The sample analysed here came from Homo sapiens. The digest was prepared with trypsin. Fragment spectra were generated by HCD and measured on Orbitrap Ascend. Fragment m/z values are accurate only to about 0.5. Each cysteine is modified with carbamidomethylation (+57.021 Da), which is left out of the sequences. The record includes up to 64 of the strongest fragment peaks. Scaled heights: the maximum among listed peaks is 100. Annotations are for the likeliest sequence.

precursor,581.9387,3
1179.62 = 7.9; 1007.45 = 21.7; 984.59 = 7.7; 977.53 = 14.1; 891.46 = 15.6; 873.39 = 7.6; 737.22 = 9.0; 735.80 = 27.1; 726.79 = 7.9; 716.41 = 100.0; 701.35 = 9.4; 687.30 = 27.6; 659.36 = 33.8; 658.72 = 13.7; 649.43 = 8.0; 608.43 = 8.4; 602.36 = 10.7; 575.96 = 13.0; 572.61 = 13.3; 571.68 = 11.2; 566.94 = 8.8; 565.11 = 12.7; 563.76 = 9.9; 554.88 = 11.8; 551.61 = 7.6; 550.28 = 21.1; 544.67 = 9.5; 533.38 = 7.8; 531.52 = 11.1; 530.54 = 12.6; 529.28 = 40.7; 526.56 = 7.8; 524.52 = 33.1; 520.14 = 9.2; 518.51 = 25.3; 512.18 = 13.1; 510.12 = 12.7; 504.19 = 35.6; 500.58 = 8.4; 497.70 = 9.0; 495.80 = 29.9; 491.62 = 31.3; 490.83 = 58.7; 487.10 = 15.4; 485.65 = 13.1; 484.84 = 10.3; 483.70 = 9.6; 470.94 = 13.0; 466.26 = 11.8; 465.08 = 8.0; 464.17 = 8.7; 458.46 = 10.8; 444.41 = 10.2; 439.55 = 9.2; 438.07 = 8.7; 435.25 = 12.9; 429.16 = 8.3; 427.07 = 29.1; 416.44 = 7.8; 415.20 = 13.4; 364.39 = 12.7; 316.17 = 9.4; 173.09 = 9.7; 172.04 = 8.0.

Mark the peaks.
y3²⁺: 172.04
b2: 173.09
y11²⁺: 504.19
y12²⁺: 554.88
b6: 565.11
b13²⁺: 571.68
y6: 602.36
y14²⁺: 658.72
y7: 659.36
y15²⁺: 687.30
b16²⁺: 701.35
y8: 716.41
y16-H2O²⁺: 726.79
y16²⁺ or b17-H2O²⁺: 735.80
b8: 737.22
b10-H2O: 873.39
b10: 891.46
y11: 1007.45
y13: 1179.62

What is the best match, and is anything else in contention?
GDTPGHATPGHGGATSSAR[+10.0083]
Match confidence: very high, 99%

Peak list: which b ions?
b2, b6, b8, b10, b13 and b16.

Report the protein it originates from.
Splicing factor 3B subunit 1 (SF3B1, O75533), residues 271 to 289.

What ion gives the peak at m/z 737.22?
m/z 737.22 = b8; the first 8 residues (GDTPGHAT), charge 1+.